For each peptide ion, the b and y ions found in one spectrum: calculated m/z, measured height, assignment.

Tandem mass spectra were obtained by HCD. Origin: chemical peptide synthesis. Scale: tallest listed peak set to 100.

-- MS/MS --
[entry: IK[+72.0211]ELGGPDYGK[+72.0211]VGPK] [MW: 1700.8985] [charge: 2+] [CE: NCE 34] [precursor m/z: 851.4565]
#Ion m/z, I, Annotation
147.113, 15, y1
244.166, 11, y2
301.187, 24, y3
314.207, 83, b2
400.255, 28, y4
443.250, 77, b3
600.372, 9, y5
657.393, 20, y6
820.456, 37, y7
1032.536, 40, y9
1089.557, 33, y10
1146.579, 100, y11
1259.663, 58, y12
1388.706, 51, y13

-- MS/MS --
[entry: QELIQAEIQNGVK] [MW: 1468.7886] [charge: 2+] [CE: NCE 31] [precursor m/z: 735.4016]
#Ion m/z, I, Annotation
147.113, 47, y1
246.181, 6, y2
258.108, 100, b2
303.203, 16, y3
371.193, 94, b3
394.219, 1, y7++
417.246, 35, y4
484.277, 18, b4
493.767, 1, y9++
545.304, 32, y5
612.335, 4, b5
658.388, 37, y6
671.372, 1, y12++
683.372, 3, b6
787.431, 37, y7
858.468, 85, y8
925.499, 3, b8
986.527, 75, y9
1099.611, 37, y10
1212.695, 30, y11
1341.737, 4, y12

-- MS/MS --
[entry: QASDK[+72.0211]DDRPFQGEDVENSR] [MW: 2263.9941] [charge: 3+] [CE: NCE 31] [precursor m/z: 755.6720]
#Ion m/z, I, Annotation
175.119, 19, y1
200.103, 34, b2
262.151, 5, y2
287.135, 2, b3
302.656, 1, y5++
360.170, 1, y6++
376.194, 11, y3
402.162, 7, b4
453.202, 7, y8++
505.237, 20, y4
543.247, 5, b9++
604.305, 100, y5
639.291, 14, y11++
709.321, 1, b12++
717.342, 20, y12++
719.332, 29, y6
773.842, 2, b13++
774.856, 26, y13++
831.356, 1, b14++
832.369, 41, y14++
848.374, 9, y7
905.396, 28, y8
932.427, 22, y15++
945.411, 1, b16++
988.433, 1, b8
989.940, 13, y16++
1033.454, 61, y9
1033.457, 61, y17++
1045.948, 1, b18++
1068.975, 11, y18++
1085.486, 1, b9
1232.554, 1, b10
1277.576, 6, y11